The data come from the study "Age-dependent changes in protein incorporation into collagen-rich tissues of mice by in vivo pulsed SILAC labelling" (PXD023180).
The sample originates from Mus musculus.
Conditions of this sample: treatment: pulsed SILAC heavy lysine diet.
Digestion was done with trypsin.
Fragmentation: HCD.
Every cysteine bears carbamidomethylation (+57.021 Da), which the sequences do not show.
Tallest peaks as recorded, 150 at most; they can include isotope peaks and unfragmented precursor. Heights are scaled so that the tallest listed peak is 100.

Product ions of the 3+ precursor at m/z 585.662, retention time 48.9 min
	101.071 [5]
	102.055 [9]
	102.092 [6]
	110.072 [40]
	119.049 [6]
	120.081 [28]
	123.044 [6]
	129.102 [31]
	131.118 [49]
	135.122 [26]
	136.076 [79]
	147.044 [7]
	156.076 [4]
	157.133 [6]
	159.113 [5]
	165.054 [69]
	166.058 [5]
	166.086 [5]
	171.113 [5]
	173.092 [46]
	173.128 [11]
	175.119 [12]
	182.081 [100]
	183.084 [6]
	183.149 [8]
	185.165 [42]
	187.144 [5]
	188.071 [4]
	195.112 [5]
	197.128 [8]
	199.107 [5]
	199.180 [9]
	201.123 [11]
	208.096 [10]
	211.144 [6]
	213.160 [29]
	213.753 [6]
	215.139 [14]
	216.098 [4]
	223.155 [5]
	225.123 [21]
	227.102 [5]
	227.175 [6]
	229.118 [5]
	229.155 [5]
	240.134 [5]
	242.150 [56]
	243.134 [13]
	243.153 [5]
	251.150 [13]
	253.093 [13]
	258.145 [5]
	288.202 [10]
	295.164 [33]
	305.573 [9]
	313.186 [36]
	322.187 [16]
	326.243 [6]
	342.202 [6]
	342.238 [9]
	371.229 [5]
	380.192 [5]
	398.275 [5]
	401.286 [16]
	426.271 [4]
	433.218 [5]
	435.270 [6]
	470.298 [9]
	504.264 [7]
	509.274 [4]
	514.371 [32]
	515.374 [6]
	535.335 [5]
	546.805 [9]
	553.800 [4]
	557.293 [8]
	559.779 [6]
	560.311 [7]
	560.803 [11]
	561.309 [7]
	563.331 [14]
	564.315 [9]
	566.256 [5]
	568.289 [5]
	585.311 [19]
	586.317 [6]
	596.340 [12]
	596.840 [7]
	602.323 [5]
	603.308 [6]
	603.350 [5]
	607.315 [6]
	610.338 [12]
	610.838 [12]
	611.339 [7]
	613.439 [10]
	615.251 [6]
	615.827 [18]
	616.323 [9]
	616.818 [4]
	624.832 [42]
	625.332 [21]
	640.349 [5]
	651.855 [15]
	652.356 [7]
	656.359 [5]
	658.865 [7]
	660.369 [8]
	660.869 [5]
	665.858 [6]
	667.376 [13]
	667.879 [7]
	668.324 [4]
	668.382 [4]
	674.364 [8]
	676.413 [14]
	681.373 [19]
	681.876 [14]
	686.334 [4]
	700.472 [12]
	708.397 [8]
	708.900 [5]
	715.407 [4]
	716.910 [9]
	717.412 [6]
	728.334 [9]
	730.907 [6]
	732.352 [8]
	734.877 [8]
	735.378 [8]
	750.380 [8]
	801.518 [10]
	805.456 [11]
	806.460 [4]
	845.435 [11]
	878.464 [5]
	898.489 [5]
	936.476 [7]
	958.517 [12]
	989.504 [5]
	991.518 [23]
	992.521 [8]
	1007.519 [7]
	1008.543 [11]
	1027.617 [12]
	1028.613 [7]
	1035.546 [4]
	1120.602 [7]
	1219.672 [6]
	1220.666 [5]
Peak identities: immonium Q at 101.071, immonium E at 102.055, immonium H at 110.072, immonium Y at 136.076, y1+ at 182.081, y1+ isotope at 183.084, b2-NH3+ at 225.123, b2+ at 242.150, b2+ isotope at 243.153, y2+ at 295.164, b3+ at 313.186, AIH internal at 322.187, IVI internal at 326.243, EIV internal at 342.202, KEI internal at 371.229, HLE internal at 380.192, a4+ at 398.275, b4+ at 426.271, AIHL internal at 435.270, KEIV internal at 470.298, a5+ at 535.335, b10++ at 560.311, b5+ at 563.331, b11-H2O++ at 615.827, b11-H2O++ isotope at 616.323, b11++ at 624.832, b11++ isotope at 625.332, b6+ at 676.413, b12++ at 681.373, b12++ isotope at 681.876, b13++ at 730.907, b7+ at 805.456, b7+ isotope at 806.460, b9+ at 991.518, b9+ isotope at 992.521
Suggested sequence: LQAIHLEGEKEIVIY (confidence 99%)
Modifications: none
Calculated monoisotopic mass: 1753.9614 Da
Bonds covered: 12 of 14
Protein match: Myomesin 2 (Myom2, Q14BI5)
Protein positions: 486-500
Organism: Mus musculus
Peptide ends: one end was not made by the enzyme
Order not fixed by the main ion series: L1-Q2, G8-E9